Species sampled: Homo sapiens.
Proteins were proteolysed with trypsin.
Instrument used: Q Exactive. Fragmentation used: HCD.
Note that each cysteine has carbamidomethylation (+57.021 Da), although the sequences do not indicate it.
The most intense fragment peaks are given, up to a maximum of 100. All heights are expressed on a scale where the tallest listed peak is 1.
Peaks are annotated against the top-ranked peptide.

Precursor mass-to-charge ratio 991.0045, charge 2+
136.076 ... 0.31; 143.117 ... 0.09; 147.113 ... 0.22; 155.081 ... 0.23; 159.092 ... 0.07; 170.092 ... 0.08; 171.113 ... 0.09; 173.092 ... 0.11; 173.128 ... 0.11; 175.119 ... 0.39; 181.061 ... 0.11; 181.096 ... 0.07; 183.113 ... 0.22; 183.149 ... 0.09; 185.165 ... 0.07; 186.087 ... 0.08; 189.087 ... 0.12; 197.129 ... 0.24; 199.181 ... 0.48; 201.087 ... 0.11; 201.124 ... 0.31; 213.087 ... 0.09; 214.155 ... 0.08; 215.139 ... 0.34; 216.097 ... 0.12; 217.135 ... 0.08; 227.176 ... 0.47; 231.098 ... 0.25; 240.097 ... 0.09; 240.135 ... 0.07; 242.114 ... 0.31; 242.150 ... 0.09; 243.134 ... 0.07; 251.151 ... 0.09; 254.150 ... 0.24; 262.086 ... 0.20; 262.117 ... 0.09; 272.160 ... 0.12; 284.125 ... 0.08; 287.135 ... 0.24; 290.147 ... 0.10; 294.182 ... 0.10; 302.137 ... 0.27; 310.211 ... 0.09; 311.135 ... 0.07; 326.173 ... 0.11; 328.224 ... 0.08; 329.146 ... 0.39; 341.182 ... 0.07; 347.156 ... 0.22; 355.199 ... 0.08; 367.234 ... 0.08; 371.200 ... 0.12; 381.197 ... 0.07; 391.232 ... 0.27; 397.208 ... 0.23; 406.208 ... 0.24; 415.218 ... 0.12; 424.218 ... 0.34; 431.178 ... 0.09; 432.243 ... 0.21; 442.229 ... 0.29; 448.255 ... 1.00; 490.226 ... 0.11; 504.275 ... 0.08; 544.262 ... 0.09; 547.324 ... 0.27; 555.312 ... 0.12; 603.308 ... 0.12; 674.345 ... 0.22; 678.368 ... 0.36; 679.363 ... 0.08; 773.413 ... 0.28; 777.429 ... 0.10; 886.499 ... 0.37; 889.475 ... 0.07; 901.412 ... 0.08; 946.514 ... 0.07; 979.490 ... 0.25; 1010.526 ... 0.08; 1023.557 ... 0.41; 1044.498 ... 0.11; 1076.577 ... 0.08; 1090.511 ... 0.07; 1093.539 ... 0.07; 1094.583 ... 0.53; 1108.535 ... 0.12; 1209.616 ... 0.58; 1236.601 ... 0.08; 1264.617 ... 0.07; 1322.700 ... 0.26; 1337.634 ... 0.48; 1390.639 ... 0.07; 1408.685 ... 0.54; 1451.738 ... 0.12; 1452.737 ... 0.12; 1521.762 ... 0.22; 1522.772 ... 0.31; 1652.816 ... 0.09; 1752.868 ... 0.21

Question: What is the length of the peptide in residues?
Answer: Peptide length = 19 residues.

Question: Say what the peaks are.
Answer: 147.113 y1 +K; 294.182 y2 +F; 391.232 y3 +P; 448.255 y4 +G; 547.324 y5 +V; 678.368 y6 +M; 777.429 y7 +V; 979.490 y9 +SD; 1108.535 y10 +E; 1236.601 y11 +Q; 1337.634 y12 +T; 1408.685 y13 +A; 1521.762 y14 +L; 189.087 b2 +ST; 347.156 b4 +AS; 1090.511 y10-H2O; 242.114 b3-H2O; 329.146 b4-H2O; 442.229 b5-H2O; 555.312 b6-H2O; 254.150 internal-VGP; 272.160 internal-ASL; 284.125 internal-SDV-H2O; 302.137 internal-SDV; 431.178 internal-ESDV; 1522.772 y14 isotope

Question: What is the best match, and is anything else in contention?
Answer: STASLLATQESDVMVGPFK (near certain, 99%)

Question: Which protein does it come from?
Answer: PALM2-AKAP2 fusion protein (PALM2AKAP2, Q9Y2D5), residues 923 to 941.

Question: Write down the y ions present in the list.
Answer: y1, y2, y3, y4, y5, y6, y7, y9, y10, y11, y12, y13 and y14.

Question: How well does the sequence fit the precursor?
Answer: Expected m/z 991.0010; deviation +3.6 ppm.